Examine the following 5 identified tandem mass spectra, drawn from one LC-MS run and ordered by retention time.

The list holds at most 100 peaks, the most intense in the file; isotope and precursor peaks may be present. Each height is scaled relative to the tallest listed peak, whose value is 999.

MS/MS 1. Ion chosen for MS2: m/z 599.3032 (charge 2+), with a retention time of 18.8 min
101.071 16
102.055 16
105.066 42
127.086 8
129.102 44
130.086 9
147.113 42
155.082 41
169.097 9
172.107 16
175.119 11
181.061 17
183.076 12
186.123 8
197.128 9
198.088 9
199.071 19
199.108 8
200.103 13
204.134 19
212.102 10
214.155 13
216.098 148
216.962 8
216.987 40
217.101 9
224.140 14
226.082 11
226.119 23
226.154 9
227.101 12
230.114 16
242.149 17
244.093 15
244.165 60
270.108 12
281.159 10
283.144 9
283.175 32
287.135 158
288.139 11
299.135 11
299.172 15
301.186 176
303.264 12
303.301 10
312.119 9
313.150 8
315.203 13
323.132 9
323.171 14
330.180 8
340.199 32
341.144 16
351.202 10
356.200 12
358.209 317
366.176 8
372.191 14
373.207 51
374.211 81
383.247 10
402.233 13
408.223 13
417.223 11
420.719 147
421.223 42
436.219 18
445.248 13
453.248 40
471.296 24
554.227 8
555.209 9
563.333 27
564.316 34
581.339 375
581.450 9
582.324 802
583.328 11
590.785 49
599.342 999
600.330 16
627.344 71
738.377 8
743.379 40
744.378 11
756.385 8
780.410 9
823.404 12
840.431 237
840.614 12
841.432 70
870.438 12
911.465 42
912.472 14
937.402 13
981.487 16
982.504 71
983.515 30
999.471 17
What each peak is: y_1 at 175.119 | y_4 at 417.223 | y_7 at 743.379 | y_7 2+ at 372.191 | y_8 at 840.431 | y_8 2+ at 420.719 | y_9 at 911.465 | y_10 at 982.504 | b_2 at 216.098 | b_3 at 287.135 | y_8-NH3 at 823.404 | b_2-H2O at 198.088 | b_2-NH3 at 199.071 | b_3-NH3 at 270.108 | b_4-NH3 at 341.144 | prec-NH3 2+ at 590.785 | imm. Q at 101.071 | b_2 isotope at 217.101 | b_3 isotope at 288.139 | y_8 2+ isotope at 421.223 | y_7 isotope at 744.378 | y_8 isotope at 841.432 | y_9 isotope at 912.472 | y_10 isotope at 983.515
Best candidate: SQAAPPTQGQGR
Estimated confidence: 99%
Explained intensity: 23%
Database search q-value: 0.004
Cleavage: one end was not made by the enzyme

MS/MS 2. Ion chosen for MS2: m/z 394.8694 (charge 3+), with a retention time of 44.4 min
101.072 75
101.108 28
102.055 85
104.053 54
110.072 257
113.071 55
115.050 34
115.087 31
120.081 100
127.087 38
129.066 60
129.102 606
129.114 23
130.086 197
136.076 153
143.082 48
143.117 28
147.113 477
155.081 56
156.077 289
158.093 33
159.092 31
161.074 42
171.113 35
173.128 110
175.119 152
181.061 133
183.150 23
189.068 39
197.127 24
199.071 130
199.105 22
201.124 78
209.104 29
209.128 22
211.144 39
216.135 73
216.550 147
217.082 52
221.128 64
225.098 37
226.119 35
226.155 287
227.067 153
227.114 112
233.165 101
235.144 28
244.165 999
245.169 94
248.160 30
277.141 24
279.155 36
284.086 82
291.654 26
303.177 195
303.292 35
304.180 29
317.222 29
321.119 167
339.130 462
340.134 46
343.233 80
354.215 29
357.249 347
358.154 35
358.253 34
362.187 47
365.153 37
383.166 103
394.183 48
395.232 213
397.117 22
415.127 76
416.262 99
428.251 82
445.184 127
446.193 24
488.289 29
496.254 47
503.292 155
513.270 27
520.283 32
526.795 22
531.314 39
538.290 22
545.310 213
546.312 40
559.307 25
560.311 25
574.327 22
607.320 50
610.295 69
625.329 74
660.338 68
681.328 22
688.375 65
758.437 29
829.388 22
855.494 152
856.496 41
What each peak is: y_1 at 156.077 | y_2 at 227.114 | y_3 at 358.154 | y_4 at 445.184 | y_8 at 829.388 | b_2 at 129.066 | b_3 at 226.119 | b_4 at 354.215 | b_7 at 625.329 | y_2-H2O at 209.104 | b_6-H2O at 520.283 | b_7-H2O at 607.320 | a_2 at 101.072 | imm. K at 101.108 | imm. M at 104.053 | imm. H at 110.072
Best candidate: AGPKPSSLSMAH
Estimated confidence: 90%
Explained intensity: 14%
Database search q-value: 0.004
Cleavage: one end was not made by the enzyme

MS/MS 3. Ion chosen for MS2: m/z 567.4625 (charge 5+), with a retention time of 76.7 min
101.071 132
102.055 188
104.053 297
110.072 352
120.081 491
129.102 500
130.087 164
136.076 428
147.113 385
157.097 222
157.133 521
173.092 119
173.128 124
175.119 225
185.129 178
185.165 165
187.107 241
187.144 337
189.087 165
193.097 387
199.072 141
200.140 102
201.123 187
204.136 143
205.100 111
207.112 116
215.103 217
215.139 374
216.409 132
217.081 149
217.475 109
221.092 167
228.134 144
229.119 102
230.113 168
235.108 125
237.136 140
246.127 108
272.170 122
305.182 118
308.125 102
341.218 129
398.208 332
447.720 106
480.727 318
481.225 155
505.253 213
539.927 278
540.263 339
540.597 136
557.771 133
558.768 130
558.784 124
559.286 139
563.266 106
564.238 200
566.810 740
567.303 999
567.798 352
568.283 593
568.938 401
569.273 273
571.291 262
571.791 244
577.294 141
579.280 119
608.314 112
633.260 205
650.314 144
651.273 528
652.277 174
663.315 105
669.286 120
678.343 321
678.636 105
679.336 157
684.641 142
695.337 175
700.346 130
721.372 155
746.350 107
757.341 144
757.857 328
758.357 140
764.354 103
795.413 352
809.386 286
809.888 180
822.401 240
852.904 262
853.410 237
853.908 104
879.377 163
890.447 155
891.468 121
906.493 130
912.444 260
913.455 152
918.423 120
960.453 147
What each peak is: y_1 at 147.113 | y_2 at 204.136 | y_3 at 305.182 | y_9 2+ at 505.253 | y_12 2+ at 695.337 | y_14 2+ at 809.386 | y_14 3+ at 539.927 | y_15 2+ at 852.904 | y_16 2+ at 918.423 | y_18 3+ at 684.641 | b_2 at 217.081 | b_6 at 669.286 | y_1-H2O at 129.102 | y_1-NH3 at 130.087 | y_2-NH3 at 187.107 | b_2-H2O at 199.072 | b_5-H2O at 564.238 | b_6-H2O at 651.273 | b_7-H2O at 764.354 | b_8-H2O at 879.377 | a_1 at 102.055 | a_2 at 189.087 | imm. Q at 101.071 | imm. M at 104.053 | imm. H at 110.072 | imm. F at 120.081 | y_14 3+ isotope at 540.263 | y_14 3+ 2nd isotope at 540.597 | b_6-H2O isotope at 652.277 | y_14 2+ isotope at 809.888 | y_15 2+ isotope at 853.410 | y_15 2+ 2nd isotope at 853.908
Best candidate: ESVHESIDTMSPMHKN[Deamidated]GDKEFQTGK
Estimated confidence: 90%
Explained intensity: 33%
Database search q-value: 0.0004

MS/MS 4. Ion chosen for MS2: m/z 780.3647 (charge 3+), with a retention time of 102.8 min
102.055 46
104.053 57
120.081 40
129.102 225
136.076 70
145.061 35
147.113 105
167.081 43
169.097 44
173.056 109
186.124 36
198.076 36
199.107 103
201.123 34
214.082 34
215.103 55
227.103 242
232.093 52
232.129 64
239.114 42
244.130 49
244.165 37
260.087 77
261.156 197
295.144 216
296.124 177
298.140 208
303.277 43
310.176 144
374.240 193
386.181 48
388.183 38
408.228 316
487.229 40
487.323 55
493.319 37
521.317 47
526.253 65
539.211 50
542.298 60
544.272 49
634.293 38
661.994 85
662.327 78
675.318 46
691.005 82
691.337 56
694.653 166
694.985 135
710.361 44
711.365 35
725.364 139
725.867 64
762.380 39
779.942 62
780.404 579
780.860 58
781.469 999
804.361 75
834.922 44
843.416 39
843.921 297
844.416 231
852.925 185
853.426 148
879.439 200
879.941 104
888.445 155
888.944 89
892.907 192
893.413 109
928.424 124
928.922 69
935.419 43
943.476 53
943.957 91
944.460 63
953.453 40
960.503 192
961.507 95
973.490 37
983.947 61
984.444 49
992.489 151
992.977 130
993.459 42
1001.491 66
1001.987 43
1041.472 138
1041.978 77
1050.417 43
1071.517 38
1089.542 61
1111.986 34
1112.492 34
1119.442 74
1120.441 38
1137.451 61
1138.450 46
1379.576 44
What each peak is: y_2 at 232.129 | y_9 at 960.503 | y_10 at 1089.542 | b_2 at 145.061 | b_4 at 388.183 | b_6 at 544.272 | b_7 at 675.318 | b_8 at 804.361 | b_10 at 1050.417 | b_11 at 1137.451 | b_13 at 1379.576 | y_2-NH3 at 215.103 | y_9-NH3 at 943.476 | b_11-H2O at 1119.442 | imm. E at 102.055 | imm. M at 104.053 | y_9 isotope at 961.507 | b_11-H2O isotope at 1120.441 | b_11 isotope at 1138.450
Best candidate: SGKDGVMEMN[Deamidated]SIEPAKETTTNV
Estimated confidence: 90%
Explained intensity: 11%
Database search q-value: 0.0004

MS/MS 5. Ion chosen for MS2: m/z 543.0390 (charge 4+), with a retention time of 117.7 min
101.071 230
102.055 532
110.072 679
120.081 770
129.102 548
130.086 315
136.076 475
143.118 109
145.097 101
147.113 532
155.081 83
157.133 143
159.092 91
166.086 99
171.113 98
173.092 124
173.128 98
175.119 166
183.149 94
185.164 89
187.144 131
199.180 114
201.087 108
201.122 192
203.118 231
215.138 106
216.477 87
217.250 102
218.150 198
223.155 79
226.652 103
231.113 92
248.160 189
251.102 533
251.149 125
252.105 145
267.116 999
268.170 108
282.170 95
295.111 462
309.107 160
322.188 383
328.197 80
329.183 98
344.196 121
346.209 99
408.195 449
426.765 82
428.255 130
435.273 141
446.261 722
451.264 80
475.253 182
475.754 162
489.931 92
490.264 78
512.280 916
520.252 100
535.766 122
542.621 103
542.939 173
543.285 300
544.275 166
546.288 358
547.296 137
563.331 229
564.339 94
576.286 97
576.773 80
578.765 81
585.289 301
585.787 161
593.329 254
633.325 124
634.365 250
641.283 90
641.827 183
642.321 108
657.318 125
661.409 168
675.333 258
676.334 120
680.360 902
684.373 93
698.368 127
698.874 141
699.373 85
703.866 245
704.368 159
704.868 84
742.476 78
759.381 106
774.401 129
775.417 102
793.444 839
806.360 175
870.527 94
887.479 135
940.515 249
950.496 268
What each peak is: y_1 at 147.113 | y_2 at 218.150 | y_3 at 346.209 | y_4 at 475.253 | y_5 at 546.288 | y_6 at 675.333 | y_7 at 774.401 | y_8 at 887.479 | y_13 2+ at 703.866 | b_3 at 322.188 | b_4 at 435.273 | b_5 at 563.331 | b_5 2+ at 282.170 | b_6 at 634.365 | b_11 2+ at 585.289 | b_12 2+ at 641.827 | b_13 2+ at 698.368 | y_1-H2O at 129.102 | y_1-NH3 at 130.086 | y_2-NH3 at 201.122 | y_3-H2O at 328.197 | y_3-NH3 at 329.183 | y_6-H2O at 657.318 | y_14-H2O 2+ at 759.381 | b_11-H2O 2+ at 576.286 | b_11-NH3 2+ at 576.773 | b_12-NH3 2+ at 633.325 | a_2 at 157.133 | imm. Q at 101.071 | imm. E at 102.055 | imm. H at 110.072 | y_5 isotope at 547.296 | b_5 isotope at 564.339 | b_11 2+ isotope at 585.787 | y_6 isotope at 676.334 | b_13 2+ isotope at 698.874 | b_13 2+ 2nd isotope at 699.373 | y_13 2+ isotope at 704.368 | y_13 2+ 2nd isotope at 704.868
Best candidate: AIHIQAEN[Deamidated]GPHLLVEAEQAK
Estimated confidence: 85%
Explained intensity: 38%
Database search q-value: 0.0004

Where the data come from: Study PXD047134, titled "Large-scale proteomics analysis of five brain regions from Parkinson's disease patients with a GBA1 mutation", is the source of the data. The sample was obtained from Homo sapiens. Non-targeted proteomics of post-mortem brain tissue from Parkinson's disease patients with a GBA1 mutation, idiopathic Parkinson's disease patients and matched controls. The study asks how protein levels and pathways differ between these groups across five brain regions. The peptides come from proteins digested with trypsin. MS/MS on Q Exactive HF, fragmentation by HCD.